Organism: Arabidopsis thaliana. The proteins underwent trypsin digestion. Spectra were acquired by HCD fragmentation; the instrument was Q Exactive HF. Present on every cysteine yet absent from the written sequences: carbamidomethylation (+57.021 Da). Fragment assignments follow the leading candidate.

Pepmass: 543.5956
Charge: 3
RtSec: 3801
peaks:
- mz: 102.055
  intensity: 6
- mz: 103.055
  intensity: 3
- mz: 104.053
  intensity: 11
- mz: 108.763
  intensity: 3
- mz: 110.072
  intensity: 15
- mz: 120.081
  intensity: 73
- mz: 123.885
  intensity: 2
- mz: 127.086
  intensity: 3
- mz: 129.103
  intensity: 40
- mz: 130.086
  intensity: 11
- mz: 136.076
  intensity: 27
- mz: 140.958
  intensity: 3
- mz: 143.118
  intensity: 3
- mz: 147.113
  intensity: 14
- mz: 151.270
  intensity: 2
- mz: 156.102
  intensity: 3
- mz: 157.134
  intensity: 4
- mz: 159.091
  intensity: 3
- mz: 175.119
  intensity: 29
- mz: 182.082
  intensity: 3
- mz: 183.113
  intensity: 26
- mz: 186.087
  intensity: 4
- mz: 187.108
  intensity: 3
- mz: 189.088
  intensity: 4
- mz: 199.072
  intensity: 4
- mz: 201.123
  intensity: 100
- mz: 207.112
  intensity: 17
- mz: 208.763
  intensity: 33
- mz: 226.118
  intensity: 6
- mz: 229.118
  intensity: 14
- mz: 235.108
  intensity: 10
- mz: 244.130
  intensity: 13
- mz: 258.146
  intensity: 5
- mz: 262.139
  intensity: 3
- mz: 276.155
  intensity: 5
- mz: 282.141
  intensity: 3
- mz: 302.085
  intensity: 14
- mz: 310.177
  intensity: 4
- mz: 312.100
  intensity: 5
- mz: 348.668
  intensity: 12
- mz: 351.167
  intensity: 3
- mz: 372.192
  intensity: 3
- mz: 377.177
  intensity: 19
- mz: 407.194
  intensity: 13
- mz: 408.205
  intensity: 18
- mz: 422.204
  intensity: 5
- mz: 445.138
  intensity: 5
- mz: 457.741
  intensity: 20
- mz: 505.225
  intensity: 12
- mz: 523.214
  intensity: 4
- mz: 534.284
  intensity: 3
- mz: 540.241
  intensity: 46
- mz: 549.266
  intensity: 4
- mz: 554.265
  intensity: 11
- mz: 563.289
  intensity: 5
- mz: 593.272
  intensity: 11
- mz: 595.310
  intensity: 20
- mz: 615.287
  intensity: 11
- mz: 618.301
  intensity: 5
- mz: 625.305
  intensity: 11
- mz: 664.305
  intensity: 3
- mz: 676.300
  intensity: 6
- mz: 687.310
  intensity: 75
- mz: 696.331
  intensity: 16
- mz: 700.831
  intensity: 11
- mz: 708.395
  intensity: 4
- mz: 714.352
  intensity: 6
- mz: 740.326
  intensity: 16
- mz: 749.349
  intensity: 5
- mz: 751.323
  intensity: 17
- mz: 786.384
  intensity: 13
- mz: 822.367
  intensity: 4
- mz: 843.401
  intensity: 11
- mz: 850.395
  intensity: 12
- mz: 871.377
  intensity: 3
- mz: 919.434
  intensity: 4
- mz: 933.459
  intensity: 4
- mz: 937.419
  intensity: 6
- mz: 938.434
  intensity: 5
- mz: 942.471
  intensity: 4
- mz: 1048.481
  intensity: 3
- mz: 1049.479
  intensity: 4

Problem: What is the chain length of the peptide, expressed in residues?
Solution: The peptide has 13 residues.

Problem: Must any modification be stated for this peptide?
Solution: No, none.

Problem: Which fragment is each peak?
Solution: 201.123 = a2 | 687.310 = y5 | 120.081 = immonium F | 540.241 = y4 | 175.119 = y1 | 136.076 = immonium Y | 377.177 = y3 | 696.331 = b6 | 110.072 = immonium H | 229.118 = b2 | 786.384 = y6 | 348.668 = b6++ | 593.272 = y9++ | 700.831 = y11++ | 843.401 = b7 | 422.204 = b7++ | 618.301 = b10-NH3++ | 563.289 = b5-H2O | 933.459 = y7 | 1049.479 = y8 isotope | 942.471 = b8 | 523.214 = y4-NH3 | 1048.481 = y8

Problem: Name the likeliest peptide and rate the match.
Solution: DISKHDFVFYSDR - 0.99
Looks chimeric with: ESMDAFMEK (2+), giving 147.113 = y1 | 276.155 = y2 | 407.194 = y3 | 554.265 = y4 | 625.305 = y5 | 740.326 = y6